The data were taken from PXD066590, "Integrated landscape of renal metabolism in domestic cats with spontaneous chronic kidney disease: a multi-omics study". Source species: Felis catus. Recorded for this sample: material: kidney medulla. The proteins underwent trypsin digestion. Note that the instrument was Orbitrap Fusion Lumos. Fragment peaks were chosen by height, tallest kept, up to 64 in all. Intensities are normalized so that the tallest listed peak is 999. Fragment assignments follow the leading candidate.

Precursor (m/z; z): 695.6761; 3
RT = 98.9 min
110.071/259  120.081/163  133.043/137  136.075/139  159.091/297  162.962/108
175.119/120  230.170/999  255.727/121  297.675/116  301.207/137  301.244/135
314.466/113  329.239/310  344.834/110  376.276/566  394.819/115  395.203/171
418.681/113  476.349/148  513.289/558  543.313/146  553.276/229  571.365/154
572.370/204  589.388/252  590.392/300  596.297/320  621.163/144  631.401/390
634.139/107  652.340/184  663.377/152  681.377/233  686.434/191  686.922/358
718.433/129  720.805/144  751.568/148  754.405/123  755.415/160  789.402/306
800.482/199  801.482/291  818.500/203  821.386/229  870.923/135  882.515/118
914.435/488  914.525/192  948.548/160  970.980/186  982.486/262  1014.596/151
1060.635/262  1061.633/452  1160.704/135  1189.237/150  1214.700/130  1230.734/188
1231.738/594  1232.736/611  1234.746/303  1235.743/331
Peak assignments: [(175.119, "y1 +R"), (395.203, "y3 +GY"), (553.276, "y5 +GT"), (652.340, "y6 +V"), (789.402, "y7 +H"), (301.207, "b1 +[TMT6plex]-A"), (513.289, "b3 +PD"), (681.377, "b5 +PA"), (982.486, "b7 +WD"), (663.377, "b5-H2O"), (110.071, "imm. H"), (136.075, "imm. Y"), (159.091, "imm. W"), (230.170, "whole tag")]
Sequence: [TMT6plex]-APDPAWDWQHVGTGYR, probability 0.99
Modifications: a TMT 6/10/11-plex tag on the N-terminus
Chemical formula: C93[13C]4H134N25[15N]O26
Theoretical neutral mass: 2084.0067 Da
Precursor error: -0.1 ppm
Bond coverage: 9 of 15
Source protein: CARD domain-containing protein (NOL3, A0ABI7W7I4)
Position in protein: 103-118
Neutral mass: 2084.006 Da
Order not fixed by the main ion series: P2-D3, P4-A5, W6-D7, W8-Q9, G12-T13, G14-Y15